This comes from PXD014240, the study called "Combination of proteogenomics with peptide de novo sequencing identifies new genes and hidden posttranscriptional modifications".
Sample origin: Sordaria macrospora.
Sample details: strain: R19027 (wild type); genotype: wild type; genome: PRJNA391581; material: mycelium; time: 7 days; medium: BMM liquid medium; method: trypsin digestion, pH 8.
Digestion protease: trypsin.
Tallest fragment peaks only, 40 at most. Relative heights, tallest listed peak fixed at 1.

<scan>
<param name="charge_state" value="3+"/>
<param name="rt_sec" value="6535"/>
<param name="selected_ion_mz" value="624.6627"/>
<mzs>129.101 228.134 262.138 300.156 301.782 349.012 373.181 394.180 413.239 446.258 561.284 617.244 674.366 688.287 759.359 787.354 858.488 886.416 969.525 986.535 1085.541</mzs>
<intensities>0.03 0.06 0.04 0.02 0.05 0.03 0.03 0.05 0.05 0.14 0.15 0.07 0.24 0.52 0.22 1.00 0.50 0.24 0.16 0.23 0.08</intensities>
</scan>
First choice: DRDTEAVVQAILDALDK
Certainty: very strong
PTMs: none | Bonds covered: 9 of 16 | Protein's organism: Sordaria macrospora | Neutral mass: 1870.966 Da
Annotation: {"129.10": "y1-18", "228.13": "internal VQ", "262.14": "y2", "300.16": "internal EAV", "373.18": "internal RDT", "394.18": "b7(2+)", "413.24": "internal AILD", "446.26": "y4", "561.28": "y5", "617.24": "b5", "674.37": "y6", "688.29": "b6", "759.36": "a7", "787.35": "b7", "858.49": "y8", "886.42": "b8", "969.53": "y9-17"}